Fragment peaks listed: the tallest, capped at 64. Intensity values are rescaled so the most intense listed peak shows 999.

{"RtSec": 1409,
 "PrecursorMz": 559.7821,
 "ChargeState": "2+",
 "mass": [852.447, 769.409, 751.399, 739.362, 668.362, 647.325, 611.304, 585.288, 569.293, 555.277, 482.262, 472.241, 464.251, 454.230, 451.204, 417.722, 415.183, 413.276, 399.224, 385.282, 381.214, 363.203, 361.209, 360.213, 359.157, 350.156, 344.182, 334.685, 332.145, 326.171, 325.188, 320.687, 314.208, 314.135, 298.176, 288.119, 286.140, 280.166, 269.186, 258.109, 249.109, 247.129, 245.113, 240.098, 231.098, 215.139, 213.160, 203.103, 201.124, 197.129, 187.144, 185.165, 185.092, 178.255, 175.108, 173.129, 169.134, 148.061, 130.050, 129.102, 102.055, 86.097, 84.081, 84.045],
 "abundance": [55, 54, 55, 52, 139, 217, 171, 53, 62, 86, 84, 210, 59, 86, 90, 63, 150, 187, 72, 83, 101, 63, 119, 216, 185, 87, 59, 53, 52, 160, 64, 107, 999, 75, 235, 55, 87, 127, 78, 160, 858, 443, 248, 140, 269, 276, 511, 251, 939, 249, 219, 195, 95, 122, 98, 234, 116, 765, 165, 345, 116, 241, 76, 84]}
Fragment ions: 148.061 y1 +E, 249.109 y2 +T, 350.156 y3 +T, 451.204 y4 +T, 647.325 y6 +PV, 215.139 b2 +LT, 344.182 b3 +E, 472.241 b4 +Q, 569.293 b5 +P, 668.362 b6 +V, 769.409 b7 +T, 130.050 y1-H2O, 231.098 y2-H2O, 332.145 y3-H2O, 197.129 b2-H2O, 326.171 b3-H2O, 454.230 b4-H2O, 751.399 b7-H2O, 852.447 b8-H2O, 187.144 a2, 280.166 internal PVT-H2O, 298.176 internal PVT, 325.188 internal QPV, 359.157 internal TEQ, 399.224 internal PVTT, 84.045 immonium E-H2O, 86.097 immonium L/I, 102.055 immonium E
Candidate: LTEQPVTTTE
Posterior probability: 99%
Theoretical neutral mass: 1117.5503 Da
Mass error: -0.6 ppm
Backbone bonds with an ion: 8 of 9
Taxon: Homo sapiens
Measured neutral mass: 1117.550 Da

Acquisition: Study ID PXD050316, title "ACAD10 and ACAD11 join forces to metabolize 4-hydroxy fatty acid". organism=Homo sapiens. HA/SBP-tagged ACAD10 affinity-purified from HepG2 lysate with anti-HA or streptavidin beads; S-Trap digestion with trypsin/LysC; nano-LC reversed-phase C18 gradient; Orbitrap Fusion Lumos DDA with HCD, Orbitrap MS1/MS2; Proteome Discoverer Sequest search. Recorded for this sample: material: cell lysate affinity pull-down; extract: anti-HA pull-down. The instrument in this experiment was Orbitrap Fusion Lumos; ions were fragmented by HCD.